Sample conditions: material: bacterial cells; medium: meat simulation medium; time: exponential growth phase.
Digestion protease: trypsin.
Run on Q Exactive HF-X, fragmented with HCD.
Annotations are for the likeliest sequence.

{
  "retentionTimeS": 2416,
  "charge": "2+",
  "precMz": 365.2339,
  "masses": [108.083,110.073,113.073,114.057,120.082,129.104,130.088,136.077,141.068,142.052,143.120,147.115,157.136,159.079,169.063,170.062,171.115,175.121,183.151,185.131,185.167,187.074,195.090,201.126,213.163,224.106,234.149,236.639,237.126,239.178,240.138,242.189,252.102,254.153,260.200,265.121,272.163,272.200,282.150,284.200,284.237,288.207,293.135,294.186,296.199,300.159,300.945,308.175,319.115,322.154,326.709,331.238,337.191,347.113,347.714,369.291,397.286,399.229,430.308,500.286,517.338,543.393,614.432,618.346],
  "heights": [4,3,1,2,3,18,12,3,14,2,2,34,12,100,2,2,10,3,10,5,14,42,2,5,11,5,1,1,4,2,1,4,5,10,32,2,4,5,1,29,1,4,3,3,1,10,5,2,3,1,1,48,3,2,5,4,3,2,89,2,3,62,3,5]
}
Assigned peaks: 147.12 (y1), 260.20 (y2), 331.24 (y3), 430.31 (y4), 543.39 (y5), 272.20 (y5++), 614.43 (y6), 187.07 (b2), 300.16 (b3), 399.23 (b4), 129.10 (y1-H2O), 130.09 (y1-NH3), 242.19 (y2-H2O), 169.06 (b2-H2O), 282.15 (b3-H2O), 159.08 (a2), 272.16 (a3), 143.12 (internal VA-CO), 157.14 (internal AI-CO), 171.12 (internal VA), 185.13 (internal AI), 185.17 (internal IV-CO), 213.16 (internal IV), 284.20 (internal AIV), 397.29 (internal IVAL)
Call: DAIVALK 0.99
PTMs: none | Molecular formula: C33H60N8O10 | Error: +13.7 ppm | Matched intensity: 81% | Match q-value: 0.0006